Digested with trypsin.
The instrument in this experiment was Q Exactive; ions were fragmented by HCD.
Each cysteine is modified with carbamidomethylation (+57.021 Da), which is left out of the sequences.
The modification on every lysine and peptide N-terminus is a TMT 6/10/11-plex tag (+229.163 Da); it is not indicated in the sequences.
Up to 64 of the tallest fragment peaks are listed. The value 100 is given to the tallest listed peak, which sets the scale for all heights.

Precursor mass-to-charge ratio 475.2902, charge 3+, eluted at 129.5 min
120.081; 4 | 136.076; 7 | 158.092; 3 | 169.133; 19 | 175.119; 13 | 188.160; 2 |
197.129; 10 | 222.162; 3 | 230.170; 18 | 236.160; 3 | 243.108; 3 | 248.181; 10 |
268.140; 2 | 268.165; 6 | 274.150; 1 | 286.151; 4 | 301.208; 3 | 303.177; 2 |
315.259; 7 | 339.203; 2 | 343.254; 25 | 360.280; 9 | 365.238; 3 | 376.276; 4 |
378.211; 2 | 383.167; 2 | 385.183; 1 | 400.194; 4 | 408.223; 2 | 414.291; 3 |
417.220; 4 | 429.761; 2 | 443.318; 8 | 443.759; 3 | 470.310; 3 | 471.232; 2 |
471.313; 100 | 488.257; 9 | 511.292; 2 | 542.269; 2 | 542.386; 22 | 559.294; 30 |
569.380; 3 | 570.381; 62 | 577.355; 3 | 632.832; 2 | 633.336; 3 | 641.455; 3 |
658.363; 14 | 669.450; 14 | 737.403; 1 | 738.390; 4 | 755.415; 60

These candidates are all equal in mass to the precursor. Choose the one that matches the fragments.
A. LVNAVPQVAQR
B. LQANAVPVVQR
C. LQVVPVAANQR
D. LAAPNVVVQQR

C, sequence LQVVPVAANQR. Matched ions (b and y): 3 for A, 4 for B, 12 for C and 4 for D.

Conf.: 0.99
Labelled peaks:
158.092  y(1)-NH3
169.133  int VP-CO
175.119  y(1)
197.129  int VP
230.170  intact tag
243.108  int NQ
268.165  int PVA
286.151  y(2)-NH3
303.177  y(2)
315.259  a(1)
339.203  int PVAA
343.254  b(1)
378.211  y(7)++
385.183  int AANQ
400.194  y(3)-NH3
417.220  y(3)
443.318  a(2)
471.232  y(4)-NH3
471.313  b(2)
488.257  y(4)
542.269  y(5)-NH3
542.386  a(3)
559.294  y(5)
570.381  b(3)
641.455  a(4)
658.363  y(6)
669.450  b(4)
738.390  y(7)-NH3
755.415  y(7)